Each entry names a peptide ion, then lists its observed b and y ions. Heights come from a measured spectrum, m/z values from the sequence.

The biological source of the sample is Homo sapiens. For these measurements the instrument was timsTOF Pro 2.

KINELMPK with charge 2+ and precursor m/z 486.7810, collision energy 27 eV
(844.460, 60) = y7
(826.449, 22) = b7
(731.376, 57) = y6
(729.396, 43) = b6
(617.333, 21) = y5
(598.356, 55) = b5
(488.290, 61) = y4
(485.272, 62) = b4
(375.206, 64) = y3
(244.166, 100) = y2

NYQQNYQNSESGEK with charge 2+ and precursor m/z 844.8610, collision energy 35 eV
(1411.608, 18) = y12
(1283.550, 60) = y11
(1155.491, 62) = y10
(1140.470, 33) = b9
(1053.438, 65) = b8
(1041.448, 37) = y9
(939.396, 87) = b7
(878.385, 52) = y8
(811.337, 69) = b6
(750.326, 89) = y7
(648.274, 64) = b5
(636.284, 37) = y6
(534.231, 100) = b4
(420.209, 79) = y4
(406.172, 8) = b3
(333.177, 43) = y3
(278.114, 66) = b2

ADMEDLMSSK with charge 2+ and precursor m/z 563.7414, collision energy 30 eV
(1055.438, 100) = y9
(940.411, 76) = y8
(809.371, 49) = y7
(680.328, 91) = y6
(565.301, 58) = y5

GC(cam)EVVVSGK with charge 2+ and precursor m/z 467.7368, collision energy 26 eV
(877.445, 17) = y8
(717.414, 100) = y7
(588.372, 44) = y6
(489.303, 83) = y5
(446.170, 81) = b4
(390.235, 56) = y4
(347.102, 54) = b3
(291.166, 63) = y3

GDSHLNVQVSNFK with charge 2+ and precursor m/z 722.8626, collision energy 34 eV
(950.469, 49) = b9
(821.452, 84) = y7
(723.342, 100) = b7
(722.383, 54) = y6
(624.274, 53) = b6
(495.256, 64) = y4
(397.147, 81) = b4
(294.181, 81) = y2

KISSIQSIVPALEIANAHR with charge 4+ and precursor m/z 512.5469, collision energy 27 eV
(1091.596, 36) = y10
(994.543, 47) = y9
(956.578, 44) = b9
(923.506, 69) = y8
(857.509, 42) = b8
(810.422, 30) = y7
(744.425, 24) = b7
(681.379, 33) = y6
(657.393, 41) = b6
(595.836, 100) = y11++
(568.295, 49) = y5
(546.301, 79) = y10++
(529.334, 42) = b5
(497.775, 50) = y9++
(462.257, 79) = y8++
(416.250, 42) = b4
(383.215, 64) = y3
(372.716, 68) = b7++
(341.193, 36) = y6++
(329.218, 40) = b3
(284.651, 51) = y5++

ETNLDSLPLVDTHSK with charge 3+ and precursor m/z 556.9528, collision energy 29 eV
(1096.600, 33) = y10
(983.504, 33) = b9
(896.484, 79) = y8
(799.431, 48) = y7
(773.368, 50) = b7
(770.404, 52) = y14++
(686.347, 61) = y6
(662.859, 53) = y12++
(660.284, 46) = b6
(606.317, 41) = y11++
(587.278, 72) = y5
(505.287, 56) = y9++
(472.251, 38) = y4
(448.745, 100) = y8++
(345.140, 29) = b3
(294.143, 43) = y5++

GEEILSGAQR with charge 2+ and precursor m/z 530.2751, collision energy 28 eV
(873.479, 31) = y8
(744.436, 40) = y7
(686.336, 40) = b7
(631.352, 26) = y6
(518.268, 100) = y5
(429.198, 81) = b4
(316.114, 66) = b3
(303.178, 54) = y2

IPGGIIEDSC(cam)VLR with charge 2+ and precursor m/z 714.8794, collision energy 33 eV
(1218.615, 88) = y11
(1161.593, 30) = y10
(1141.556, 100) = b11
(1104.572, 29) = y9
(991.488, 43) = y8
(878.404, 41) = y7
(749.361, 81) = y6
(680.398, 65) = b7
(634.334, 74) = y5

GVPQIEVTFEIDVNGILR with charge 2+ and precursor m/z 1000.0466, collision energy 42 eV
(1617.885, 47) = y14
(1541.785, 6) = b14
(1504.801, 55) = y13
(1375.758, 38) = y12
(1328.673, 31) = b12
(1276.690, 59) = y11
(1213.646, 39) = b11
(1175.642, 60) = y10
(1100.562, 31) = b10
(1028.573, 51) = y9
(971.520, 40) = b9
(899.531, 32) = y8
(824.451, 45) = b8
(786.447, 70) = y7
(723.404, 79) = b7
(671.420, 59) = y6
(624.335, 32) = b6
(572.352, 100) = y5
(495.293, 74) = b5
(401.287, 95) = y3
(382.208, 53) = b4
(288.203, 75) = y2

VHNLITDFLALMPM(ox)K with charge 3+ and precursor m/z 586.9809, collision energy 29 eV
(940.489, 25) = b8
(819.447, 63) = y7
(793.420, 100) = b7
(706.363, 100) = y6
(635.326, 45) = y5
(577.346, 48) = b5
(522.241, 26) = y4
(464.262, 28) = b4
(410.227, 81) = y7++
(391.201, 45) = y3
(351.178, 36) = b3

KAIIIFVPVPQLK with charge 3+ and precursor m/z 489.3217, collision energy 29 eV
(785.528, 27) = b7
(686.460, 55) = b6
(681.429, 35) = y6
(584.377, 41) = y5
(539.392, 100) = b5
(485.308, 40) = y4
(426.307, 39) = b4
(393.268, 48) = b7++
(388.255, 31) = y3
(260.197, 39) = y2
(200.139, 31) = b2

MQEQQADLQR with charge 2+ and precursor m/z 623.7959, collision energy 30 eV
(1115.544, 54) = y9
(987.485, 100) = y8
(858.443, 53) = y7
(730.384, 43) = y6
(645.266, 60) = b5
(602.326, 59) = y5
(531.289, 47) = y4
(517.208, 46) = b4
(303.178, 58) = y2

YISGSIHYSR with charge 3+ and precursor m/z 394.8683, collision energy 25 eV
(906.443, 54) = y8
(819.411, 53) = y7
(762.389, 54) = y6
(562.273, 37) = y4
(510.267, 83) = y9++
(453.725, 49) = y8++
(425.214, 78) = y3
(410.209, 61) = y7++
(381.698, 82) = y6++
(281.640, 100) = y4++
(262.151, 53) = y2